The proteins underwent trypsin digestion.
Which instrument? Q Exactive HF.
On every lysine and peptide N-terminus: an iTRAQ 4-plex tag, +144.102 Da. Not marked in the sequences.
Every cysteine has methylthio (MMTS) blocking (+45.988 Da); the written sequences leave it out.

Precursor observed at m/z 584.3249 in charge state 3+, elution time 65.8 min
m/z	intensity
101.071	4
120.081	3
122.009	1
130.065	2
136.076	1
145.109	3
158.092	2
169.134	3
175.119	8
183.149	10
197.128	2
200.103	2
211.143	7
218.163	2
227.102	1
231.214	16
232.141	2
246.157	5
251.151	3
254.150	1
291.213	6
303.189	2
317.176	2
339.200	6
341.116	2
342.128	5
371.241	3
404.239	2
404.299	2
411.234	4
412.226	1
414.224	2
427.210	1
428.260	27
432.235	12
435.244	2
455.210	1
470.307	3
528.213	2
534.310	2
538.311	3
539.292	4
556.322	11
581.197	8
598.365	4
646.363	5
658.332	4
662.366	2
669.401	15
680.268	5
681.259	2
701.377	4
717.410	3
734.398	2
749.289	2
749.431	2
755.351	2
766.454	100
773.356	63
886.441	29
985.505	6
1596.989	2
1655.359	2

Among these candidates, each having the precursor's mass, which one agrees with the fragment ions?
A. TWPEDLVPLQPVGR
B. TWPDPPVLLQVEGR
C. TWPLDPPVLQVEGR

(A)
Matched ions (b and y): 12 for A, 4 for B and 4 for C.

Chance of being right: 99%
Ion assignments:
  101.071 immonium Q
  145.109 cleaved tag
  158.092 y1-NH3
  169.134 internal-VP-CO
  175.119 y1
  183.149 internal-PL-CO
  197.128 internal-VP
  211.143 internal-PL
  218.163 a1
  227.102 internal-PE
  232.141 y2
  246.157 b1
  254.150 internal-PVG
  339.200 internal-PLQ
  342.128 internal-PED
  404.239 a2
  411.234 y4-NH3
  414.224 b2-H2O
  428.260 y4
  432.235 b2
  455.210 internal-PEDL
  538.311 y10-H2O(2+)
  539.292 y5-NH3
  556.322 y5
  658.332 b4
  669.401 y6
  749.431 y7-NH3
  755.351 b5-H2O
  766.454 y7
  773.356 b5
  886.441 b6
  985.505 b7